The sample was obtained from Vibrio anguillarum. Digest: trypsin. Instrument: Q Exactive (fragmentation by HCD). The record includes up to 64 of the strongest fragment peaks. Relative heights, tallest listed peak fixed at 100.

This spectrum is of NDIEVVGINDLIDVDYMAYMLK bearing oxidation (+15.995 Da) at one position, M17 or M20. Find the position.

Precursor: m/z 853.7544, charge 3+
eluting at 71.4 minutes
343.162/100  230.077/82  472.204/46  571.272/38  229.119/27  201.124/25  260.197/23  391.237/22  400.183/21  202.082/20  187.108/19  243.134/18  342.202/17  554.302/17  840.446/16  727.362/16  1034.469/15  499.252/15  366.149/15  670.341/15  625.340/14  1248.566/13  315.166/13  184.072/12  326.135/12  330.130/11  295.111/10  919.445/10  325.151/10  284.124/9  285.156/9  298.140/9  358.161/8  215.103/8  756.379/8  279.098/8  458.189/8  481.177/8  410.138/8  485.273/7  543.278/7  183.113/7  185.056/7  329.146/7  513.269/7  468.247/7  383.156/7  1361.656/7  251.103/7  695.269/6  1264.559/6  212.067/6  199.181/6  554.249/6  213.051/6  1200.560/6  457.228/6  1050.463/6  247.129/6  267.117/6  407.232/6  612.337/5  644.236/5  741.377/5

The signal assigned to y(3)+ at 391.237, y(4)+ at 554.302 and y(5)+ at 625.340 is compatible with M17 and not with M20. It is on M17, making the peptide NDIEVVGINDLIDVDYM[Oxidation]AYMLK.

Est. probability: 99%
Annotation: 260.197 y(2)+, 391.237 y(3)+, 554.302 y(4)+, 625.340 y(5)+, 1050.463 y(8)+, 1264.559 y(10)+, 230.077 b(2)+, 343.162 b(3)+, 472.204 b(4)+, 571.272 b(5)+, 670.341 b(6)+, 727.362 b(7)+, 840.446 b(8)+, 1200.560 y(10)-CH4SO+, 212.067 b(2)-H2O+, 213.051 b(2)-NH3+, 325.151 b(3)-H2O+, 326.135 b(3)-NH3+, 554.249 b(5)-NH3+, 202.082 a(2)+, 315.166 a(3)+, 543.278 a(5)+, 187.108 internal DV-CO, 201.124 internal DI-CO, 215.103 internal DV, 229.119 internal DI, 243.134 internal IE, 251.103 internal DY-CO, 267.117 internal YM-CO, 279.098 internal DY, 285.156 internal GIN, 295.111 internal YM, 330.130 internal DVD, 342.202 internal IEV, 358.161 internal DIE, 366.149 internal AYM, 400.183 internal GIND, 457.228 internal DIEV